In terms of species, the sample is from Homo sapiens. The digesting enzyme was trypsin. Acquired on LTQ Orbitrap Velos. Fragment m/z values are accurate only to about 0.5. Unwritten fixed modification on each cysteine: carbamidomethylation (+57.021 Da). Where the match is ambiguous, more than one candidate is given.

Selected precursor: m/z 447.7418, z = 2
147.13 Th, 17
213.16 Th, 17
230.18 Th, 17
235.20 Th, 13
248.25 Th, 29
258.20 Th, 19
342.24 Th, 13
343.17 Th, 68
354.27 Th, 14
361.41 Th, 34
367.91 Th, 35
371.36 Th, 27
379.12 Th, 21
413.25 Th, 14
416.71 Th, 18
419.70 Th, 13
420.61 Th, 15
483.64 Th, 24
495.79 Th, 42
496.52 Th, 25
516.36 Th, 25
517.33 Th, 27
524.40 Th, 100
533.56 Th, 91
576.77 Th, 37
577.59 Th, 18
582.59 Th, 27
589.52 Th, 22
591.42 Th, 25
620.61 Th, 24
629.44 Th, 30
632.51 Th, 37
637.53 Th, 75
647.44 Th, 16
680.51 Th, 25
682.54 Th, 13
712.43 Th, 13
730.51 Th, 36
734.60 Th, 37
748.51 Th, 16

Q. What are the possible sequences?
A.
- CPLYITK (confidence 0.99)

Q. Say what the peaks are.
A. 147.13 (y1), 230.18 (a2), 248.25 (y2), 258.20 (b2), 343.17 (a3), 361.41 (y3), 367.91 (y6^2+), 371.36 (b3), 516.36 (b4-H2O), 524.40 (y4), 629.44 (b5-H2O), 637.53 (y5), 647.44 (b5), 730.51 (b6-H2O), 734.60 (y6), 748.51 (b6)

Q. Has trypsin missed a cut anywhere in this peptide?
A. No missed cleavages.

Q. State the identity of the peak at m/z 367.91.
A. The ion y6^2+ accounts for m/z 367.91: the last 6 residues (PLYITK), charge 2+.

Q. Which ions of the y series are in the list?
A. y1, y2, y3, y4, y5 and y6.

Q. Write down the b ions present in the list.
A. b2, b3, b5 and b6.